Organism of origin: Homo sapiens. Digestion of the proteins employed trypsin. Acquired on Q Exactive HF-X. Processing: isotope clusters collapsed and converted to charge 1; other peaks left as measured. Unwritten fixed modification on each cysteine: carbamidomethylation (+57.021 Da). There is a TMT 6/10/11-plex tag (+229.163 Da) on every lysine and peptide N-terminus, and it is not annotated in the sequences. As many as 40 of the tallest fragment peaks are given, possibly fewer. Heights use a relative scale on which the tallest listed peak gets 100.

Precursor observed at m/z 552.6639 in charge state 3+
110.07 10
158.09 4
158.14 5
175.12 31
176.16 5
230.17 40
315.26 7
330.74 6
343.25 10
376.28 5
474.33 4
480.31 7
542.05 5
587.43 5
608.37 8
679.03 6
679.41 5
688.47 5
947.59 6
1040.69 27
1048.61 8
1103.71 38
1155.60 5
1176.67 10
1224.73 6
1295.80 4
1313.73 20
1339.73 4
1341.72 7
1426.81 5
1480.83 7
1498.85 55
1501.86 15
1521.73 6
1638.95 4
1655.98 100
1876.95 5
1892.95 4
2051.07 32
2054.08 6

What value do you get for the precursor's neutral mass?
By the relation M = (m/z − 1.00728) × 3, M is 1654.970 Da.

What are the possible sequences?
{"LHQAMKGVGTR": 0.99}

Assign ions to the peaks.
1655.98 -> parent | 230.17 -> cleaved tag | 175.12 -> y(1) | 1313.73 -> y(10) | 110.07 -> imm(H) | 343.25 -> b(1) | 1176.67 -> y(9) | 608.37 -> b(3) | 1048.61 -> y(8) | 315.26 -> a(1) | 480.31 -> b(2) | 1224.73 -> b(7) | 679.41 -> b(4) | 158.09 -> y(1)-NH3